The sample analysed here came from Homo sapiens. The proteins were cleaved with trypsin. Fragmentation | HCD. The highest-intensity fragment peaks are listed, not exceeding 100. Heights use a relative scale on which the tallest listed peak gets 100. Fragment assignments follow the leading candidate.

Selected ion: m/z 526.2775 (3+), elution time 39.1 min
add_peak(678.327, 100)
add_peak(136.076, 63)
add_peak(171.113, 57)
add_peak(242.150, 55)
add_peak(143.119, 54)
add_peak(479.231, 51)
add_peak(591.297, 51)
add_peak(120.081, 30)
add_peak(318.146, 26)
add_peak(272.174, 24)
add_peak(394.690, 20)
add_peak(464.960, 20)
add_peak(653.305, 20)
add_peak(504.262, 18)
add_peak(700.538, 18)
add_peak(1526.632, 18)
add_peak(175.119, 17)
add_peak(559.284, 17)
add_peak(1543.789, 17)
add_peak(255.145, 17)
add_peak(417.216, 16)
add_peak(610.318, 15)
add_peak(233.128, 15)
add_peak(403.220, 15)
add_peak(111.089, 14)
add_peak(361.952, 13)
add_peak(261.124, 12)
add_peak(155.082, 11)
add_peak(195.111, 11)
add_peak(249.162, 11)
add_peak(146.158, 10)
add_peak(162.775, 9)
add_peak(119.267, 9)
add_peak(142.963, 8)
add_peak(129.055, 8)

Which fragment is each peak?
175.119 [y1], 272.174 [y2], 403.220 [y3], 504.262 [y4], 591.297 [y5], 678.327 [y6], 171.113 [b2], 242.150 [b3], 255.145 [y2-NH3], 394.690 [y7-H2O 2+], 143.119 [a2], 155.082 [internal-GP], 233.128 [internal-PY-CO], 261.124 [internal-PY], 318.146 [internal-GPY], 417.216 [internal-VGPY], 136.076 [imm. Y]

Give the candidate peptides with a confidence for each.
VAAVGPYIQSSTMPR
Probability: 99%

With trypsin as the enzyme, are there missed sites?
None were missed.

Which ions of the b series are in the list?
b2 and b3.

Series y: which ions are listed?
y1, y2, y3, y4, y5 and y6.

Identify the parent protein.
Apoptosis-stimulating of p53 protein 2 (TP53BP2, Q13625), residues 344 to 358.